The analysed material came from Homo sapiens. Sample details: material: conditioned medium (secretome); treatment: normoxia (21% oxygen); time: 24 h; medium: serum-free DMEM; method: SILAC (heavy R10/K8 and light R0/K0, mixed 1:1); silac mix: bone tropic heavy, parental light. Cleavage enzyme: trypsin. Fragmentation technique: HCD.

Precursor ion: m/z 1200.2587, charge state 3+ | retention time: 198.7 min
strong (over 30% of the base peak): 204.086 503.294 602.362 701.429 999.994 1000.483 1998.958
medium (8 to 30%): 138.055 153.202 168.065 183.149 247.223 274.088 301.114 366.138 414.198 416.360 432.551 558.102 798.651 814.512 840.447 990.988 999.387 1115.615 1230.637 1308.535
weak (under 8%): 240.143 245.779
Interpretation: DGQILELADSTQTQVPLGEDEQDDWIVVSQLR selected as M+1
Assignment confidence: 0.90
Also possible: nothing close
Modifications: none
Elemental formula: C154H245N41O58
Calculated monoisotopic mass: 3596.7482 Da
Cleavages seen: 10 of 31
Species: Homo sapiens
Order taken from the database: D1-Q3, L5-A8, D9-V15, P16-Q22, D24-W25, S29-R32
Explained peaks: {"503.294": "y4", "602.362": "y5", "701.429": "y6", "814.512": "y7", "1115.615": "y9", "1230.637": "y10", "1998.958": "y17", "999.994": "y17++", "301.114": "b3", "414.198": "b4", "840.447": "b8", "990.988": "y17-H2O++"}